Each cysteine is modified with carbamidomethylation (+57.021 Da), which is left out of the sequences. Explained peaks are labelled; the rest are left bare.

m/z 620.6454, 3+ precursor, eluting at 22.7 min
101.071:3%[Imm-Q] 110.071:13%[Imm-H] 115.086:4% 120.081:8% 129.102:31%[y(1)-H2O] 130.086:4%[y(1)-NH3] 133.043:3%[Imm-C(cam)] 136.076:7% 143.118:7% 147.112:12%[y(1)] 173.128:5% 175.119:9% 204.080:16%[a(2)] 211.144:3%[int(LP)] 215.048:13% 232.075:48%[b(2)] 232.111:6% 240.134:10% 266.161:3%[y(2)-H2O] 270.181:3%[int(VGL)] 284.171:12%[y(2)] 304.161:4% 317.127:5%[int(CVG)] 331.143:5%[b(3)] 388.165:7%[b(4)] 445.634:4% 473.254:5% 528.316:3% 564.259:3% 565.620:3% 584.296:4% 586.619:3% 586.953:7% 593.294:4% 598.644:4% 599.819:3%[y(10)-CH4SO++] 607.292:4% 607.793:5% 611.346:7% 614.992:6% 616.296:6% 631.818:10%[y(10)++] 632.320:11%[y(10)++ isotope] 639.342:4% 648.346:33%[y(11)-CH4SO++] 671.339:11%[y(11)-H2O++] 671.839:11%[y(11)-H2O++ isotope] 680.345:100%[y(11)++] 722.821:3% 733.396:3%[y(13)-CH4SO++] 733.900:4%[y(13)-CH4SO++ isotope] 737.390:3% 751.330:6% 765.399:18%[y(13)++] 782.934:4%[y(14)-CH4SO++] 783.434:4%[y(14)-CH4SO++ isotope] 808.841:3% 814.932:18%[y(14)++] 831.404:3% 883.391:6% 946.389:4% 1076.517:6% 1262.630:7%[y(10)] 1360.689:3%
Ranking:
1. ACVGLPPQNHM(ox)LLEHK, strong
Modifications: oxidation on M11
Elemental formula: C80H130N24O23S2
Calculated mass: 1858.9182 Da
Error: -2.1 ppm
Explained intensity: 69%
Protein: Inositol-3-phosphate synthase 1 (ISYNA1, Q9NPH2)
Location: 492-507
Precursor neutral mass: 1858.914 Da
Order taken from the database: A1-C2, P7-E14

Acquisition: Taxon: Homo sapiens. Experimental condition: clinical group: histologically normal; time: fetal; material: heart; extract: SDS-PAGE gel protein fractionation; method: gel fractionation, LTQ Orbitrap Velos; fraction: 09. Protein digestion was performed with trypsin. Fragmented by HCD.